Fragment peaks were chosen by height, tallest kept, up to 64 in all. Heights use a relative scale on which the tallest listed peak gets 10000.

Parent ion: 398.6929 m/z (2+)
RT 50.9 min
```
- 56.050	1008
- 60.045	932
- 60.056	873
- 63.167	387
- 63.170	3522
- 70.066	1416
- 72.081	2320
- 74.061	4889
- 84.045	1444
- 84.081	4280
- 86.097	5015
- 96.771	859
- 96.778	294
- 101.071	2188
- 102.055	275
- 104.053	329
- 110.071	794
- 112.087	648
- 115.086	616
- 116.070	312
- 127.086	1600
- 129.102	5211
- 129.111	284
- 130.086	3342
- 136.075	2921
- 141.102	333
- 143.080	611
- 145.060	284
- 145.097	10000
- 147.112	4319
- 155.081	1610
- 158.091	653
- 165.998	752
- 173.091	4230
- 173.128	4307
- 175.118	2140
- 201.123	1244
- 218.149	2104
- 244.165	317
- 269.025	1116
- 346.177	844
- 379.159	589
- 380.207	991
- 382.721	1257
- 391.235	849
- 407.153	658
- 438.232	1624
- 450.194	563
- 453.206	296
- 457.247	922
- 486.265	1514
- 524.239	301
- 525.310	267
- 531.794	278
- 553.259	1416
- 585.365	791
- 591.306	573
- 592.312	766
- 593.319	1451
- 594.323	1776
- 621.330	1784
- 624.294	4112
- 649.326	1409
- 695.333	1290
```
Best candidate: TAADGYAK
Estimated confidence: confident
Mods: none; Chemical formula: C34H53N9O13; Calculated mass: 795.3763 Da; Matched intensity: 51%; Backbone bonds with an ion: 6 of 7; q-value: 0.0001; Precursor neutral mass: 795.371 Da; Residues whose order the peaks leave open: G5-Y6
Peak identities:
a2 145.097
y1-18 129.102
a1 74.061
y1 147.112
K-17 immonium 84.081
b2 173.091
y6 624.294
y1-17 130.086
Y immonium 136.075
y2 218.149
y4 438.232
b2-18 155.081
y5 553.259
y7 695.333
y2-17 201.123
int ADGY 407.153
int AA-28 115.086
int AA 143.080

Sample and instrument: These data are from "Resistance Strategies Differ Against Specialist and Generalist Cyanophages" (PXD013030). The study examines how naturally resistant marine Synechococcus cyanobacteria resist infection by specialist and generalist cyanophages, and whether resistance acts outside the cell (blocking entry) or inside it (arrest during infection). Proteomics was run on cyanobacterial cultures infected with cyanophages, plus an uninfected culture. Recorded for this sample: organism: Synechococcus; treatment: cyanophage infection. enzyme=trypsin. Acquisition: HCD on Q Exactive.